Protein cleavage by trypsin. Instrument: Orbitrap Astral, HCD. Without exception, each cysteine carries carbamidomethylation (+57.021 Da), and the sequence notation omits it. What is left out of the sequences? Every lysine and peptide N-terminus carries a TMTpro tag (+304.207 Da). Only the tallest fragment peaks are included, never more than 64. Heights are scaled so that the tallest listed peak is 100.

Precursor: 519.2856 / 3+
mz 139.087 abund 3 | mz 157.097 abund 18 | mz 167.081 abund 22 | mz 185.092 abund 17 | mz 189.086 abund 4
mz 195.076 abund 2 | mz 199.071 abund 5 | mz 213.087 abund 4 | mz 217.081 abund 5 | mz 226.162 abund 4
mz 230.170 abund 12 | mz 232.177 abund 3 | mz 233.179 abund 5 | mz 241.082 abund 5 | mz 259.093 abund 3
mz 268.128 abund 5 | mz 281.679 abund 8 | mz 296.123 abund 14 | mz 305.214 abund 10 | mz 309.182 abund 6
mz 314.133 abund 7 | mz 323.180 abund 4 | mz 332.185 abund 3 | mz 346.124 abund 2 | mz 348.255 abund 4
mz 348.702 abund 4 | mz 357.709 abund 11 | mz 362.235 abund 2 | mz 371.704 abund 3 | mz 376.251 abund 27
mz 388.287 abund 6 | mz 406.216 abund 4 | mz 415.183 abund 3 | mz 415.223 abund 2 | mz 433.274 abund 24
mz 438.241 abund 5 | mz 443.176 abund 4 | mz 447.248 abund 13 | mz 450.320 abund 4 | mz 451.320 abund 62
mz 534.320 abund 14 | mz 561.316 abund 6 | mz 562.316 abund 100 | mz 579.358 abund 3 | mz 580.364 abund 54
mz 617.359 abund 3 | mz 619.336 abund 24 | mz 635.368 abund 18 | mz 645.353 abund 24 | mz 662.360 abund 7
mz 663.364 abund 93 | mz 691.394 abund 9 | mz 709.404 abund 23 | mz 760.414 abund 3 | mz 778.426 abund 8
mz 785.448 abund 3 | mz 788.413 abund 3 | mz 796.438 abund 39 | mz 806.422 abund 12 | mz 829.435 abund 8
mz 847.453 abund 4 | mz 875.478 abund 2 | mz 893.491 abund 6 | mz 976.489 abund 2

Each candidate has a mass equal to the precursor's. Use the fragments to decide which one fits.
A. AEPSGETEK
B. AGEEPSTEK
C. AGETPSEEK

Candidate C.

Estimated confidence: very strong
Fragment ions:
ion	m/z
y_1	451.320
y_1++	226.162
y_2	580.364
y_3	709.404
y_4	796.438
y_5	893.491
y_5++	447.248
y_6+++	332.185
b_1	376.251
b_2	433.274
b_3	562.316
b_4	663.364
b_5	760.414
b_6	847.453
b_7	976.489
y_2-H2O++	281.679
y_3-H2O	691.394
y_4-H2O	778.426
y_5-H2O	875.478
y_5-H2O++	438.241
b_4-H2O	645.353
b_6-H2O	829.435
a_1	348.255
a_3	534.320
a_4	635.368
internal PS-CO	157.097
internal PS-H2O	167.081
internal PS	185.092
internal SE-CO	189.086
internal SE-H2O	199.071
internal SE	217.081
internal EE-H2O	241.082
internal EE	259.093
internal PSE-H2O	296.123
internal PSE	314.133
internal SEE	346.124
internal ETPS	415.183
internal PSEE	443.176
whole tag	305.214